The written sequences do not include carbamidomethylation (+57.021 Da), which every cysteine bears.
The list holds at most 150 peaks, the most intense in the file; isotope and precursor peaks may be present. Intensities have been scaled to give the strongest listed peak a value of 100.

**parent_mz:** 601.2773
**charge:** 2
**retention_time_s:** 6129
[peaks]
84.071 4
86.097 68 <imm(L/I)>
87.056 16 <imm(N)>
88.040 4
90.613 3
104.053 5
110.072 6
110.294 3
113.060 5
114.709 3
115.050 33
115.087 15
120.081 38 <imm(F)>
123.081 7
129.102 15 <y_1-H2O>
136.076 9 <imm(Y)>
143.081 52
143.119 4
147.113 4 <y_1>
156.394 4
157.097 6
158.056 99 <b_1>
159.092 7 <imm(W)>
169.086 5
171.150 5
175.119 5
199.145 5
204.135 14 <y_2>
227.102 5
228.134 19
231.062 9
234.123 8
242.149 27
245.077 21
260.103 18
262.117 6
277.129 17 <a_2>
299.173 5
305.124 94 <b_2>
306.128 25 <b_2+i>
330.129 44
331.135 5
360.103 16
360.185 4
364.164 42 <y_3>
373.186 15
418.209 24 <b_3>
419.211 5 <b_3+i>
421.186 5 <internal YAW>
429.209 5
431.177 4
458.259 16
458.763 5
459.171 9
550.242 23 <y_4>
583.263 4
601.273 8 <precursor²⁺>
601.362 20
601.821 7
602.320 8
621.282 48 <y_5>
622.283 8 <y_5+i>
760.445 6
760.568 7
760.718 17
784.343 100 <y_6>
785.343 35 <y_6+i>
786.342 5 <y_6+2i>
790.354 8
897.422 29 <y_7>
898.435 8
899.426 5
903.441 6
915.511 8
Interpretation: [+43.0058]-NFLYAWCGK
Confidence: confident
Mass error: +1.2 ppm
Intensity explained: 59%
Bonds covered: 8 of 8
From protein: ATP-dependent RNA helicase A (DHX9, Q08211)
Organism: Homo sapiens
Observed mass: 1200.540 Da

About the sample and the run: Sample origin: Homo sapiens. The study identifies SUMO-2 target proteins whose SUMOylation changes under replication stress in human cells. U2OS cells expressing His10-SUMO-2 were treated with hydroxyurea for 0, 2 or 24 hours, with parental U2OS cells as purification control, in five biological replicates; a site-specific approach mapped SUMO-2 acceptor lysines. Recorded for this sample: strain: U2OS; treatment: hydroxyurea; time: 2 h; extract: His10-SUMO-2 conjugate purification (denaturing). Digestion of the proteins employed trypsin. Fragmentation used: HCD.